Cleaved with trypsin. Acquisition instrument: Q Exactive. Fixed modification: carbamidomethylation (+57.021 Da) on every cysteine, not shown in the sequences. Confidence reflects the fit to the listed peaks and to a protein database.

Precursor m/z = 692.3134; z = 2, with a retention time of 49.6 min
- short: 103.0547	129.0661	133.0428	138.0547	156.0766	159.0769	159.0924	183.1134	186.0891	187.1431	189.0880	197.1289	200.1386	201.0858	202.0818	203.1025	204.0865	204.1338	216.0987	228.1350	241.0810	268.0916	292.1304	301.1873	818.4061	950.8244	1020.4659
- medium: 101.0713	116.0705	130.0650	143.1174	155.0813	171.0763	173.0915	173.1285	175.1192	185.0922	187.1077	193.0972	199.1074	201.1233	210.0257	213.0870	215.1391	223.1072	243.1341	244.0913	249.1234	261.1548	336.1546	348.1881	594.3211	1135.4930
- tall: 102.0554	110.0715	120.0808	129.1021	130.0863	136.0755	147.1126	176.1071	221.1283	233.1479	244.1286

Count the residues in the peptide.
The peptide has 13 residues.

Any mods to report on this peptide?
The answer is no.

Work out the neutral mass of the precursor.
It is 1382.612 Da, since (m/z − 1.00728) × 2 gives that value.

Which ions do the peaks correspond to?
120.0808 -> imm(F), 129.1021 -> y1-H2O, 147.1126 -> y1, 221.1283 -> a2, 244.1286 -> y3-NH3, 130.0863 -> y1-NH3, 110.0715 -> imm(H), 348.1881 -> y4, 261.1548 -> y3, 1135.4930 -> y11, 594.3211 -> y6, 336.1546 -> a3, 187.1077 -> y2-NH3, 249.1234 -> b2, 204.1338 -> y2, 818.4061 -> y8, 1020.4659 -> y10, 202.0818 -> internal-SGG

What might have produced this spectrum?
FTDDSSHFVSGGK [0.99]

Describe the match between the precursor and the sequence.
Theory gives m/z 692.3124; the error is then +1.4 ppm.

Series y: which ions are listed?
y1, y2, y3, y4, y6, y8, y10 and y11.

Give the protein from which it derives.
WD repeat-containing protein 18 (wdr18, Q68EI0), residues 129 to 141.

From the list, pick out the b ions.
b2.